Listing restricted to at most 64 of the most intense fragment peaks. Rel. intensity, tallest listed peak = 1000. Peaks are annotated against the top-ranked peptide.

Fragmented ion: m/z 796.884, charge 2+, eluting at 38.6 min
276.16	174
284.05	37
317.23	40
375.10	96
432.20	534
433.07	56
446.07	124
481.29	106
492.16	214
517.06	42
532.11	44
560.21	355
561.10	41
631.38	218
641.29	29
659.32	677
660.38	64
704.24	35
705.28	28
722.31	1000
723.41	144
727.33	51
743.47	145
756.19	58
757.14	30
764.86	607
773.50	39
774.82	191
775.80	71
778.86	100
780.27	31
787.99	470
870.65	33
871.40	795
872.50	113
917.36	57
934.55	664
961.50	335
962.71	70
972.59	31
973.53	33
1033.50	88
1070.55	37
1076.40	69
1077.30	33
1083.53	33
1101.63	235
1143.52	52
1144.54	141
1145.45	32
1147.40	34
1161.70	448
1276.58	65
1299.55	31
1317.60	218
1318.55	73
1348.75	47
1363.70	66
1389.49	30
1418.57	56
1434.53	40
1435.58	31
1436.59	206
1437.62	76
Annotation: y2+ (276.16); b1+ (317.23); b2+ (432.20); b2+ M+1 (433.07); y4+ (492.16); b3+ (560.21); b3+ M+1 (561.10); a4+ (631.38); b4-H2O+ (641.29); b4+ (659.32); b4+ M+1 (660.38); y6-H2O+ (704.24); y6+ (722.31); y6+ M+1 (723.41); p-H2O++ (787.99); b6+ (871.40); b6+ M+1 (872.50); y8-NH3+ (917.36); y8+ (934.55); b7+ (972.59); y9+ (1033.50); b8-H2O+ (1083.53); b8+ (1101.63); y10-H2O+ (1143.52); y10-NH3+ (1144.54); y10-NH3+ M+1 (1145.45); y10+ (1161.70); y11+ (1276.58); b10-H2O+ (1299.55); b10+ (1317.60); b10+ M+1 (1318.55); b11+ (1418.57)
Best hit: [+229.1629]-SDQVPDTESETR (confidence 0.99)
Chemical formula: C61[13C]4H106N17[15N]O28; Calculated monoisotopic mass: 1591.7528 Da; Explained intensity: 71%; Bonds covered: 9 of 11; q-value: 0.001; Protein's organism: Homo sapiens; Measured neutral mass: 1591.753 Da; Specificity: one end was not made by the enzyme

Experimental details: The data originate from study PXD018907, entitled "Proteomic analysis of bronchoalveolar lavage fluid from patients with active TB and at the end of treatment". Origin (species): Homo sapiens. Sample details: material: bronchoalveolar lavage fluid supernatant; mixed groups: active TB pretreatment and end of treatment in one TMT set; extract: albumin and IgG depleted, C18 StageTip fractionated peptides; fraction: fraction 1. The sample was digested using trypsin. Run on Orbitrap Fusion Lumos, fragmented with CID. The fragment scans are low resolution (about ±0.5 m/z).